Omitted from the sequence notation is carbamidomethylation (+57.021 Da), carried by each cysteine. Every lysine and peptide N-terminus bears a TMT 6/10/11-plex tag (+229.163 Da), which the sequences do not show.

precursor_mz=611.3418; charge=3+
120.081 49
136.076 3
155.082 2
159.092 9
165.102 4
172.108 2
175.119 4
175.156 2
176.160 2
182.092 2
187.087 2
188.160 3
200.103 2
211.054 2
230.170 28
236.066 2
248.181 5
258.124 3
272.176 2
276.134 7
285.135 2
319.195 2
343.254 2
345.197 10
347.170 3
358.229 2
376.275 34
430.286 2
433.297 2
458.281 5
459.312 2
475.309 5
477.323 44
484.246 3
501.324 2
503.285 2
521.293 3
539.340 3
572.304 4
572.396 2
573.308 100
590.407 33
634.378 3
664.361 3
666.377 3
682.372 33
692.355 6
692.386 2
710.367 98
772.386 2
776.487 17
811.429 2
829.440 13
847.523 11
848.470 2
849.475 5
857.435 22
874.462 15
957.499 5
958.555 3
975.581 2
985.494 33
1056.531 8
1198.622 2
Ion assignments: y1 +K (376.28), y2 +T (477.32), y3 +L (590.41), y4 +W (776.49), y5 +A (847.52), y6 +Q (975.58), b1 +D (345.20), b2 +L (458.28), b3 +D (573.31), b4 +H (710.37), b5 +F (857.44), b6 +Q (985.49), b7 +A (1056.53), y2-H2O (459.31), y3-H2O (572.40), y6-NH3 (958.56), b4-H2O (692.36), b6-H2O^2 (484.25), a2 (430.29), a4 (682.37), a5 (829.44), a6 (957.50), internal QA-CO (172.11), internal QA (200.10), internal AW (258.12), internal FQ (276.13), internal HF (285.14), internal FQA (347.17), imm(F) (120.08), imm(W) (159.09), tag ion (230.17)
Ranking:
* DLDHFQAWLTK - 99%
Chemical formula: C80[13C]8H132N18[15N]2O22
Monoisotopic mass: 1831.0034 Da
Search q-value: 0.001
Observed mass: 1831.004 Da
Residues whose order the peaks leave open: none

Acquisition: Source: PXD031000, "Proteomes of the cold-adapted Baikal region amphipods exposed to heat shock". Sample conditions: organism: Eulimnogammarus verrucosus; material: whole body; mixed conditions: heat shock (24.6 °C, 24 h), control 6 °C before and after exposition, pooled reference. enzyme=trypsin. Spectrometer: Q Exactive. Where isotope peaks gave a fragment's charge, it was converted to its singly charged m/z.